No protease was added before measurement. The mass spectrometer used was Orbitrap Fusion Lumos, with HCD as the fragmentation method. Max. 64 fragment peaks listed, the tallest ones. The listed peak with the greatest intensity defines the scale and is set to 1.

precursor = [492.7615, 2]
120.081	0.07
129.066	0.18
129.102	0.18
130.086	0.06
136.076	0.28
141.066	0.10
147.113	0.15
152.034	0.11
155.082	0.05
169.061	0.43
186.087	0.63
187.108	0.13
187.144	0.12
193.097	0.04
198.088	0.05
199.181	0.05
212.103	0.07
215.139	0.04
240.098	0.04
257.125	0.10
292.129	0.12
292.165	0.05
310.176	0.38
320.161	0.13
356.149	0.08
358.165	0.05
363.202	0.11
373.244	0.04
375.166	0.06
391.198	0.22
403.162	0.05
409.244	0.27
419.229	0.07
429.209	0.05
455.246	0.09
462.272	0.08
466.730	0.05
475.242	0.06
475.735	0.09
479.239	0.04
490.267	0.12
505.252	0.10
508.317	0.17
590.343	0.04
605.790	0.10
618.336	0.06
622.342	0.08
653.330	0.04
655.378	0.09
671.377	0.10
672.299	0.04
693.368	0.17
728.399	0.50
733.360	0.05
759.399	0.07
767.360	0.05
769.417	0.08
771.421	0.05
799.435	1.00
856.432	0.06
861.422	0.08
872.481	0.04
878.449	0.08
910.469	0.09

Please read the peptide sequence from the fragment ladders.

Precursor record: m/z 492.7615 | charge 2+ | neutral mass 983.508 Da.

y series (read from the C-terminus; start 19.018, water plus a proton):
y1 147.113: +128.095 = K
y2 310.176: +163.063 = Y
y3 409.244: +99.068 = V
y4 508.317: +99.073 = V
y5 671.377: +163.060 = Y
y6 728.399: +57.022 = G
y7 799.435: +71.036 = A
The whole peptide (MH+) lies 185.08 above the last y ion, matching a gap consistent with A + N, or G + Q

b series read N-terminus first; origin at a proton (1.007):
b2 186.087: +185.080 = a gap consistent with A + N, or G + Q
b3 257.125: +71.038 = A

Partial sequence: {185.080}AGYVVYK.

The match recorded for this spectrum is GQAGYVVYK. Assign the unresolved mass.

- GQ: calculated 185.080, observed 185.080
Its calculated mass is 983.508 Da, and the precursor gives 983.508.

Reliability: 0.99
Peak labels: int AG 129.066 | y1-H2O 129.102 | y1-NH3 130.086 | immonium Y 136.076 | y1 147.113 | b2-NH3 169.061 | b2 186.087 | b3-NH3 240.098 | b3 257.125 | int AGY 292.129 | y2-H2O 292.165 | y2 310.176 | int GYV 320.161 | int AGYV 391.198 | y3 409.244 | int GYVV 419.229 | y4 508.317 | y5 671.377 | y6 728.399 | y7 799.435 | y8-NH3 910.469